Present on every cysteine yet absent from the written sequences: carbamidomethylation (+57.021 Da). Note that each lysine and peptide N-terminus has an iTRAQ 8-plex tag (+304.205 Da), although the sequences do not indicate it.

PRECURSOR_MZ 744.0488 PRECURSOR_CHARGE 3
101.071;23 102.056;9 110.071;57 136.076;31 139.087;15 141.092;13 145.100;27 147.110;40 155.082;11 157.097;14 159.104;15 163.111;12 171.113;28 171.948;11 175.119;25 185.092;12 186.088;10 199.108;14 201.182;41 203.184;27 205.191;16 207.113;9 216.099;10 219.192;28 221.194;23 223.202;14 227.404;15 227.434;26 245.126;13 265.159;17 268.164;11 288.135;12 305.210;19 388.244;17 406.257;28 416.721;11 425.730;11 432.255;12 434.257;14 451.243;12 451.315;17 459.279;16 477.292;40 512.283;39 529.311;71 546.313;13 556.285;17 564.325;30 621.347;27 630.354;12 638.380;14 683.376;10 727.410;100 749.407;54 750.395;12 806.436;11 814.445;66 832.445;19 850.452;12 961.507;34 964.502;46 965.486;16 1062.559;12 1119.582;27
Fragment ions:
- 175.119: y1 +R
- 432.255: y4 +GLS
- 529.311: y5 +P
- 265.159: y5^2+
- 630.354: y6 +T
- 727.410: y7 +P
- 814.445: y8 +S
- 961.507: y9 +F
- 1062.559: y10 +T
- 1119.582: y11 +G
- 406.257: b1 +T
- 477.292: b2 +A
- 564.325: b3 +S
- 621.347: b4 +G
- 749.407: b5 +Q
- 850.452: b6 +T
- 964.502: b7 +N
- 245.126: y2-17
- 512.283: y5-17
- 459.279: b2-18
- 546.313: b3-18
- 832.445: b6-18
- 155.082: internal-PG
- 157.097: internal-SP-28
- 171.113: internal-GL
- 185.092: internal-SP
- 186.088: internal-GQ
- 199.108: internal-PT
- 216.099: internal-TN
- 268.164: internal-PGL
- 101.071: immonium Q
- 305.210: cleaved tag
Best match: TASGQTNFGTFSPTPGLSR (firm, 99%)
Modified residues: only the fixed ones | Explained intensity: 59% | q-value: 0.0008 | Order taken from the database: G16-S18

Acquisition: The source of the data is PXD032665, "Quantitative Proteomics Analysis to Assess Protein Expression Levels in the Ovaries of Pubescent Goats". Origin (species): Capra hircus. Experimental condition: strain: Anhui white goat; material: ovary; itraq mix: prepubertal and pubertal ovaries. Enzyme used for proteolysis: trypsin. The mass spectrometer was Q Exactive HF.